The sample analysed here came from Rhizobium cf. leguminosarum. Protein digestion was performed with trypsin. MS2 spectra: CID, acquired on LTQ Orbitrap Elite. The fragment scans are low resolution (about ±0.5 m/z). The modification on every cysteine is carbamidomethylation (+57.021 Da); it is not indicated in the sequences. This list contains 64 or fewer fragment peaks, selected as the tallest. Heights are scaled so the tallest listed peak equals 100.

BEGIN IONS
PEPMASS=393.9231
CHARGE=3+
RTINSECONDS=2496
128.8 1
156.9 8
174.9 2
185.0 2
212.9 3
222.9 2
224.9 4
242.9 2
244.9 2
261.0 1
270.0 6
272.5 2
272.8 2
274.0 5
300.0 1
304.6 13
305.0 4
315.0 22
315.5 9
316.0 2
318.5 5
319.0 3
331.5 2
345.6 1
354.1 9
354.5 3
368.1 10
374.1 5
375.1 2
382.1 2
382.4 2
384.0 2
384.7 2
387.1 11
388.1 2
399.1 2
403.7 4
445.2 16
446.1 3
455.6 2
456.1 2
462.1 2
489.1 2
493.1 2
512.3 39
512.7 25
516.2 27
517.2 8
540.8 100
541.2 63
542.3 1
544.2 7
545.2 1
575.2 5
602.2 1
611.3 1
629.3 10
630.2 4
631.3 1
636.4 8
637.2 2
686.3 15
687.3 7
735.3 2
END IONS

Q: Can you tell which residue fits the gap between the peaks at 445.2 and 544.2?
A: A residue mass of 99.1, that of valine (V), matches the observed gap of 99.0.

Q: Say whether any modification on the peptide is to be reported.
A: No, nothing to report.

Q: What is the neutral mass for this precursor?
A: 1178.747 Da, from (m/z − 1.00728) × 3.

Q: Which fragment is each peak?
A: y(3) 374.1 | y(4) 445.2 | y(5) 544.2 | y(5)(2+) 272.5 | y(8)(2+) 455.6 | y(9)(2+) 512.3 | y(10)(2+) 540.8 | b(2) 156.9 | b(3) 270.0 | b(6) 636.4 | b(6)(2+) 318.5 | b(7)(2+) 368.1 | b(8)(2+) 403.7 | y(3) isotope 375.1 | y(4) isotope 446.1 | y(5) isotope 545.2 | b(6) isotope 637.2

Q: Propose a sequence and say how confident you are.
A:
* VGLRPIVAINK	confident

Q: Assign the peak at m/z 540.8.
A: m/z 540.8 = y(10)(2+); the last 10 residues (GLRPIVAINK), charge 2+.

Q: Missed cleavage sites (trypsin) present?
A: None were missed.

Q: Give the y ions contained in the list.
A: y3, y4, y5, y8, y9 and y10.